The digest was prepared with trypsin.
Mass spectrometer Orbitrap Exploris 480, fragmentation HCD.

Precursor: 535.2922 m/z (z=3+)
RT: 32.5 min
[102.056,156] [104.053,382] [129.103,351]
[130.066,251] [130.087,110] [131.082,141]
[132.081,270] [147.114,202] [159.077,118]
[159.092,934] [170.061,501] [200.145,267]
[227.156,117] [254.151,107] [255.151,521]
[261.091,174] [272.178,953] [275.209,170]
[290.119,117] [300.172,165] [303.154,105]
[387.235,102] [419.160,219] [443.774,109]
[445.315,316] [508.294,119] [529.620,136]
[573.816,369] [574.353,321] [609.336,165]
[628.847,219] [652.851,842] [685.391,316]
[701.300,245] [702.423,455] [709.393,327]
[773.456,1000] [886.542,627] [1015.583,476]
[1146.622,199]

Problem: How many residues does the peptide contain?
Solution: 14 residues.

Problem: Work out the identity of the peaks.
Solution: 147.114 = y1 +K; 275.209 = y2 +K; 445.315 = y4 +GL; 574.353 = y5 +E; 702.423 = y6 +Q; 773.456 = y7 +A; 387.235 = y7++; 886.542 = y8 +L; 443.774 = y8++; 1015.583 = y9 +E; 508.294 = y9++; 1146.622 = y10 +M; 573.816 = y10++; 609.336 = y11++ +A; 652.851 = y12++ +S; 709.393 = y13++ +L; 300.172 = b2 +WL; 129.103 = y1-H2O; 130.087 = y1-NH3; 685.391 = y6-NH3; 272.178 = a2; 529.620 = precursor-NH3+++; 131.082 = int SA-CO; 159.077 = int SA; 261.091 = int ME; 290.119 = int SAM; 419.160 = int SAME; 102.056 = Imm-E; 104.053 = Imm-M; 159.092 = Imm-W

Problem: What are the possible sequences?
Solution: WLSAMELAQEGLKK - very strong

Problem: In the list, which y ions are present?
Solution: y1, y2, y4, y5, y6, y7, y8, y9, y10, y11, y12 and y13.

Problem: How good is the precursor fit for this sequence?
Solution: We calculate m/z 535.2886, so the error is +6.7 ppm.

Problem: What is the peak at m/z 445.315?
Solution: mz=445.315; ion=y4; description=the last 4 residues (GLKK), charge 1+

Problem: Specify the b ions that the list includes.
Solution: b2.